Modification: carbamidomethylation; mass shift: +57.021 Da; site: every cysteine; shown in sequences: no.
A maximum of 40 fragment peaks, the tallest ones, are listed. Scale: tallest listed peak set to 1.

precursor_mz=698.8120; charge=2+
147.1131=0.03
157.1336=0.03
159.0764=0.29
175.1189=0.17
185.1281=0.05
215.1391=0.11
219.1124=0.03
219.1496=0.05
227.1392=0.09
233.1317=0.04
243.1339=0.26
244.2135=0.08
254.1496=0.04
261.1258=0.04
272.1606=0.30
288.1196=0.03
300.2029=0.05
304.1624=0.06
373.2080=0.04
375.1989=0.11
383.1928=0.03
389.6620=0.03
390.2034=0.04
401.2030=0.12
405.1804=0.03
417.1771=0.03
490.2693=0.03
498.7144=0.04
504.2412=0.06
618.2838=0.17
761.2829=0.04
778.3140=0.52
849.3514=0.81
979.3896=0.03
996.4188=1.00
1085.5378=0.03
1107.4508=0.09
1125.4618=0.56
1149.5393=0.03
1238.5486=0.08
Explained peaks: y1 175.1189 | y2 304.1624 | y3 375.1989 | y4 504.2412 | y5 618.2838 | y6 778.3140 | y6++ 389.6620 | y7 849.3514 | y8 996.4188 | y8++ 498.7144 | y9 1125.4618 | y10 1238.5486 | b2 159.0764 | b3 272.1606 | b4 401.2030 | y6-NH3 761.2829 | y8-NH3 979.3896 | y9-H2O 1107.4508 | b3-H2O 254.1496 | b4-H2O 383.1928 | a4 373.2080 | int AL-CO 157.1336 | int AL 185.1281 | int LE-CO 215.1391 | int FA 219.1124 | int LE 243.1339 | int LEF 390.2034
Ranking:
1) SALEFACNEAER, probability 99%
PTMs: only the fixed ones; Precursor error: +0.4 ppm; Matched intensity: 90%; Measured neutral mass: 1395.609 Da

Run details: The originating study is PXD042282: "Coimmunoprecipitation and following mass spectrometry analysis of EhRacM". Sample from Entamoeba histolytica HM-1:IMSS. Experimental condition: strain: HM-1:IMSS; material: trophozoites; genotype: HA-EhRacM overexpression; treatment: DSP crosslinking; medium: BIS medium; extract: anti-HA co-immunoprecipitation eluate. Protease used: trypsin. Instrument: Orbitrap Fusion Lumos.